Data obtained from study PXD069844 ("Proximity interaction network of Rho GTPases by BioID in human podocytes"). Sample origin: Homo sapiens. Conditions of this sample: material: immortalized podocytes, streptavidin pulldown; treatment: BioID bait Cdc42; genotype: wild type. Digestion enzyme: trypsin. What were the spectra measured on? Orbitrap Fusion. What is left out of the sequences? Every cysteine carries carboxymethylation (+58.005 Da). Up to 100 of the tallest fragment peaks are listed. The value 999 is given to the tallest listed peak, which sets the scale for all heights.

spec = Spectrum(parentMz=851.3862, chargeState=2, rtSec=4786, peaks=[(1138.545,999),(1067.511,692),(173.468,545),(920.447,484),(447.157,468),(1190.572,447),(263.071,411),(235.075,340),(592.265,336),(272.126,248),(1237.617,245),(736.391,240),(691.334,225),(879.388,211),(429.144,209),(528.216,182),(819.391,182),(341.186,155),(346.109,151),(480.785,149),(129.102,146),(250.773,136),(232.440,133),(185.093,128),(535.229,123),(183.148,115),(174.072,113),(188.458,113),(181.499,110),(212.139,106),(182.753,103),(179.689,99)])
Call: TCTTVAFTQVNSEDK (99%)
Calculated monoisotopic mass: 1700.7563 Da | Matched intensity: 56% | Cleavages seen: 8 of 14 | Species: Homo sapiens
Identified fragments: y10 at 1138.545, y9 at 1067.511, y8 at 920.447, b4-H2O at 447.157, b2 at 263.071, a2 at 235.075, y5 at 592.265, y11 at 1237.617, y6 at 691.334, y7 at 819.391, b3-H2O at 346.109, y1-H2O at 129.102